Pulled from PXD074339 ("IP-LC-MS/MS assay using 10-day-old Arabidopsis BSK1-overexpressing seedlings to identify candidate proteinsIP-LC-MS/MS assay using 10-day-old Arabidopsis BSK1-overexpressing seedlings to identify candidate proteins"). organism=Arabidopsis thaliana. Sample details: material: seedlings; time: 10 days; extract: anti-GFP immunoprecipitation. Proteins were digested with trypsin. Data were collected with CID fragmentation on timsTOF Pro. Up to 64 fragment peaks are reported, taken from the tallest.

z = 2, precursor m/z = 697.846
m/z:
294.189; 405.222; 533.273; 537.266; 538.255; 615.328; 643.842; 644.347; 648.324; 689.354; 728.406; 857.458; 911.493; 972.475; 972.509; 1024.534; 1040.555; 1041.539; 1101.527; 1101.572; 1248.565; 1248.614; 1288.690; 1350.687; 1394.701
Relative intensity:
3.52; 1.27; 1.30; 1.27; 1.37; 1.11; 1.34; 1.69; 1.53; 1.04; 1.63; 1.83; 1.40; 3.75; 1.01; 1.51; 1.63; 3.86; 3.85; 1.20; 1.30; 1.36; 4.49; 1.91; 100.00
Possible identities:
#1 VTERELEDEFK: 90%
PTMs: none; Intensity explained: 84%; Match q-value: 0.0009
Fragment ions: y2 = 294.189, y3-H2O = 405.222, y8++ = 533.273, y4 = 538.255, b5 = 615.328, y10++ = 648.324, b6 = 728.406, b7 = 857.458, b8 = 972.475, b9 = 1101.527, b10 = 1248.565, precursor = 1394.701